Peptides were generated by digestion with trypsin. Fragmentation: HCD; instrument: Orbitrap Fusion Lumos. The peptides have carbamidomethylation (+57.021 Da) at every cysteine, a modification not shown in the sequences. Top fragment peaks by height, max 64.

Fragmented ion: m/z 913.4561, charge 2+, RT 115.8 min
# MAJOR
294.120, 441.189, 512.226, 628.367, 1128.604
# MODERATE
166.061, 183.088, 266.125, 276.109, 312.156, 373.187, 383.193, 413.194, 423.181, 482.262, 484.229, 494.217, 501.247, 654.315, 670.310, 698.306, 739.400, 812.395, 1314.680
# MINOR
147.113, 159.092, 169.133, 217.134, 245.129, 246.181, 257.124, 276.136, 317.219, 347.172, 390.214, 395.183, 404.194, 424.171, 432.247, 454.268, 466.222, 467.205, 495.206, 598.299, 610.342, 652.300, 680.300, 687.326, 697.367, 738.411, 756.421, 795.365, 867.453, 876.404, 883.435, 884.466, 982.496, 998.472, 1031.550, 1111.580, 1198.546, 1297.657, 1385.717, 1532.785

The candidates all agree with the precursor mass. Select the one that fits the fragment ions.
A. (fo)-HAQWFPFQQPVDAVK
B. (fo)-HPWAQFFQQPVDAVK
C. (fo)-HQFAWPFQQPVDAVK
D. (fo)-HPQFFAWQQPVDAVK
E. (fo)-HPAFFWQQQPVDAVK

Answer: C

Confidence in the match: probable, 90%
Marked peaks: y(1) at 147.113, imm W at 159.092, b(1) at 166.061, int(PF-CO) at 217.134, int(PF) at 245.129, y(2) at 246.181, int(QQ) at 257.124, a(2) at 266.125, b(2)-H2O at 276.109, int(QF) at 276.136, b(2) at 294.120, int(PVD) at 312.156, y(3) at 317.219, int(QFA) at 347.172, int(PFQ) at 373.187, int(PVDA) at 383.193, int(FQQ) at 404.194, a(3) at 413.194, b(3)-H2O at 423.181, y(4) at 432.247, b(3) at 441.189, int(PVDAV) at 482.262, a(4) at 484.229, b(4)-H2O at 494.217, b(4)-NH3 at 495.206, int(PFQQ) at 501.247, b(4) at 512.226, int(PFQQP) at 598.299, y(6) at 628.367, a(5) at 670.310, b(5)-H2O at 680.300, int(PFQQPV) at 697.367, b(5) at 698.306, y(7)-H2O at 738.411, y(7)-NH3 at 739.400, y(7) at 756.421, b(6) at 795.365, y(8)-NH3 at 867.453, y(9) at 1031.550, y(10)-NH3 at 1111.580, y(10) at 1128.604, b(9) at 1198.546, y(11)-NH3 at 1297.657, y(11) at 1314.680, y(12) at 1385.717, y(13) at 1532.785